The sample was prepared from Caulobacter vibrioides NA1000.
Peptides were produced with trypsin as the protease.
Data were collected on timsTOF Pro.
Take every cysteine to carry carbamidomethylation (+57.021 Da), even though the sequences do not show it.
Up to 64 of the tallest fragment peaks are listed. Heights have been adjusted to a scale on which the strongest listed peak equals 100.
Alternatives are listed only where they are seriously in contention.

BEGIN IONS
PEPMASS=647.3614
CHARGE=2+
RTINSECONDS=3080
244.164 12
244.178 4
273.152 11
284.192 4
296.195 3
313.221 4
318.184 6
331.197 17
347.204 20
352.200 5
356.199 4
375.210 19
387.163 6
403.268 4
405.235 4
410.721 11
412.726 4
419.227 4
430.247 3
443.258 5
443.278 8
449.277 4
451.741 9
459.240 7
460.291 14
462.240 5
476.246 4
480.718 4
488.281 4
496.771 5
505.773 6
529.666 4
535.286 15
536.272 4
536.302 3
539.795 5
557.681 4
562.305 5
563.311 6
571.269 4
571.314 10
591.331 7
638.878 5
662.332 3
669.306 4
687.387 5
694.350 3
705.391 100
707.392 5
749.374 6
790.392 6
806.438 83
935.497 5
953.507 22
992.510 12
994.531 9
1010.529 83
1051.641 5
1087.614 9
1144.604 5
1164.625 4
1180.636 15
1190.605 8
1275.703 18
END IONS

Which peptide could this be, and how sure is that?
1. LGLGFTGLGFSPK (99%)

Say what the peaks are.
244.164 y2
284.192 b3
331.197 y3
419.227 internal-LGFT
460.291 a5
488.281 b5
505.773 y10^2
535.286 y5
562.305 y11^2
571.314 b6-H2O
687.387 y7-H2O
705.391 y7
806.438 y8
935.497 y9-H2O
953.507 y9
992.510 y10-H2O
1010.529 y10
1180.636 y12

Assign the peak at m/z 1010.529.
Identity of m/z 1010.529: y10 - the last 10 residues (GFTGLGFSPK), charge 1+.

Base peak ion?
It is y7 at m/z 705.391: the last 7 residues (GLGFSPK), charge 1+.